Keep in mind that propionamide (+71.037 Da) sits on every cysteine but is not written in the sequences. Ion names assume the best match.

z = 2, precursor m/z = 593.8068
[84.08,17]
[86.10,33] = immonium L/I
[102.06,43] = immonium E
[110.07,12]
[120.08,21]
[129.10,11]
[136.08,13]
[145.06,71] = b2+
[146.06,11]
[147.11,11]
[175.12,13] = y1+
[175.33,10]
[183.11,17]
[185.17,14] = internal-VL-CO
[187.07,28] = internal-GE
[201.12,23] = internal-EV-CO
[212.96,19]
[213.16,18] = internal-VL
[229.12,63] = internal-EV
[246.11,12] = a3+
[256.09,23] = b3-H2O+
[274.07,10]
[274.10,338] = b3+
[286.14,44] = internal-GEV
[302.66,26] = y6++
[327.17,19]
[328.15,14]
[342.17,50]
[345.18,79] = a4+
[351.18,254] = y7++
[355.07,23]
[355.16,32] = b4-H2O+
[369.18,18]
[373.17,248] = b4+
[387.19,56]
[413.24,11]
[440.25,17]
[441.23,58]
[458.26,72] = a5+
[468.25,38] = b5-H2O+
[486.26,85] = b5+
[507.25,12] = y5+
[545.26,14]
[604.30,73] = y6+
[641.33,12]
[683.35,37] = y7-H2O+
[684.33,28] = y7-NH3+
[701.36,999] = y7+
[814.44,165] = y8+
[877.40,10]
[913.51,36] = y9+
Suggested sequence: SGEVLPPSASSR
Probability: 0.99
Next best: none found
Formula: C49H83N15O19
Theoretical neutral mass: 1185.5990 Da
Cleavages seen: 7 of 11
Protein match: Sushi domain containing 2 (SUSD2, F1MSE7)
Location: 636-647
Order not shown by the fragments: S1-G2, S8-S11

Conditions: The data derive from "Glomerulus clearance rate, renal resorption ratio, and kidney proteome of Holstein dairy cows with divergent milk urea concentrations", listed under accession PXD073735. Sample origin: Bos taurus. Sample details: strain: German Holstein; material: kidney cortex and medulla; medium: total mixed ration, 15% crude protein. For digestion, trypsin was used. The instrument was Q Exactive HF.